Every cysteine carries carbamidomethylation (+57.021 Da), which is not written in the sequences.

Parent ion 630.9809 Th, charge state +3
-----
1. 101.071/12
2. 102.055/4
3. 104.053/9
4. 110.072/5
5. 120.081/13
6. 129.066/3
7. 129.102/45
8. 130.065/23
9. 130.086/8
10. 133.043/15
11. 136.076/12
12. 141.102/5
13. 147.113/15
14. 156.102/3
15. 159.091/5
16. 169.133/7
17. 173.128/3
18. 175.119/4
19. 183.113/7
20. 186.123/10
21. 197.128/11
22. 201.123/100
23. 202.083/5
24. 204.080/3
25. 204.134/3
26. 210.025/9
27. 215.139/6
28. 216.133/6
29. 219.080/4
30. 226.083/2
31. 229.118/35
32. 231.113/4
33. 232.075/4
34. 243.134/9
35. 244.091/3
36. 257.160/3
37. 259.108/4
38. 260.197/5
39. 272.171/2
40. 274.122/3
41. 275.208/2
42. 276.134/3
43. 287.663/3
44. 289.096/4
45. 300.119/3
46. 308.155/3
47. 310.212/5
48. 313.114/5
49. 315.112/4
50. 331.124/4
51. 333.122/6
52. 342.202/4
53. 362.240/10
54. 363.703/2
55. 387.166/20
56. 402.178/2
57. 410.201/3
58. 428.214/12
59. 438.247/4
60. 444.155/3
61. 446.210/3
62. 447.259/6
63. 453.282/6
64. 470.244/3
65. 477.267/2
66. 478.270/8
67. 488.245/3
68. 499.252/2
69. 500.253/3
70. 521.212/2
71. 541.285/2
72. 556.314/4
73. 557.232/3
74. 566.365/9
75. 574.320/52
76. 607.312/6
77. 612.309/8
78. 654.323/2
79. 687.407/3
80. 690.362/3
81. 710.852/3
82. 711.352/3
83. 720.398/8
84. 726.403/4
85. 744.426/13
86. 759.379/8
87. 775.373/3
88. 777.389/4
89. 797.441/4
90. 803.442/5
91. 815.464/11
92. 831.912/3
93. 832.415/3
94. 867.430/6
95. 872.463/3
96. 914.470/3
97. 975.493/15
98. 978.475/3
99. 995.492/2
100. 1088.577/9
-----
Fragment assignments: y1 +K at 147.113, y2 +K at 275.208, y3 +S at 362.240, y4 +D at 477.267, y5 +P at 574.320, y5++ at 287.663, y6 +I at 687.407, y7 +G at 744.426, y8 +A at 815.464, y9 +C at 975.493, y9++ at 488.245, y10 +L at 1088.577, y13++ +NSM at 710.852, y14++ +E at 775.373, y15++ +L at 831.912, b2 +DL at 229.118, b3 +L at 342.202, y1-H2O at 129.102, y1-NH3 at 130.086, y5-H2O at 556.314, a2 at 201.123, int AG-CO at 101.071, int AG at 129.066, int NS at 202.083, int CA-CO at 204.080, int LE-CO at 215.139, int SK at 216.133, int SM at 219.080, int EN-H2O at 226.083, int CA at 232.075, int LE at 243.134, int EN at 244.091, int LC at 274.122, int CAG at 289.096, int PDS at 300.119, int ENS-H2O at 313.114, int NSM-H2O at 315.112, int ENS at 331.124, int NSM at 333.122, int LCAG at 402.178, int PDSK at 428.214, immonium E at 102.055, immonium M at 104.053, immonium C(cam) at 133.043, y13++ 13C at 711.352, y15++ 13C at 832.415
Potential peptides:
1. DLLENSMLCAGIPDSKK | 99%
Elemental formula: C79H135N21O28S2 | Monoisotopic mass: 1889.9227 Da | Precursor mass error: -1.0 ppm | Matched intensity: 62% | Bond coverage: 13 of 16 | Neutral mass: 1889.921 Da

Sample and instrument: The specimen is from Homo sapiens. Proteolysis was carried out with trypsin. Fragmentation by HCD.